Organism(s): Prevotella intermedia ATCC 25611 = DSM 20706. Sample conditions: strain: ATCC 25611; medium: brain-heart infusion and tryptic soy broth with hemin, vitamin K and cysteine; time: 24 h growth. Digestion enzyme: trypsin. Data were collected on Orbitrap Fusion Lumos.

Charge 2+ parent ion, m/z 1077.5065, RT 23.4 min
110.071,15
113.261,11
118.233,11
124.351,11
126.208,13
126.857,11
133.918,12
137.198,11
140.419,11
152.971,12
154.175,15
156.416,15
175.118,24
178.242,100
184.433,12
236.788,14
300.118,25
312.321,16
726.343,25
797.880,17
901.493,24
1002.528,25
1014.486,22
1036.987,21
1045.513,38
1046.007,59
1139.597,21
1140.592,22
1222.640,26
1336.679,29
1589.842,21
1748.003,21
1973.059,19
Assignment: STEIEGHNM[+15.9949]HTEYVVVHR
Chance of being right: 90%
Runners-up: nothing close
Modifications: oxidation on M9; Elemental formula: C91H140N28O31S; Theoretical neutral mass: 2152.9960 Da; Backbone bonds with an ion: 5 of 17; Measured neutral mass: 2152.998 Da; Order taken from the database: S1-E5, G6-M9, E12-H17
Explained peaks:
110.071,15 (H immonium)
113.261,11 (unassigned)
118.233,11 (unassigned)
124.351,11 (unassigned)
126.208,13 (unassigned)
126.857,11 (unassigned)
133.918,12 (unassigned)
137.198,11 (unassigned)
140.419,11 (unassigned)
152.971,12 (unassigned)
154.175,15 (unassigned)
156.416,15 (unassigned)
175.118,24 (y1)
178.242,100 (unassigned)
184.433,12 (unassigned)
236.788,14 (unassigned)
300.118,25 (b3-H2O)
312.321,16 (unassigned)
726.343,25 (unassigned)
797.880,17 (y13++)
901.493,24 (y7)
1002.528,25 (y8)
1014.486,22 (unassigned)
1036.987,21 (unassigned)
1045.513,38 (unassigned)
1046.007,59 (unassigned)
1139.597,21 (y9)
1140.592,22 (y9 isotope)
1222.640,26 (unassigned)
1336.679,29 (y11-CH4SO)
1589.842,21 (unassigned)
1748.003,21 (unassigned)
1973.059,19 (unassigned)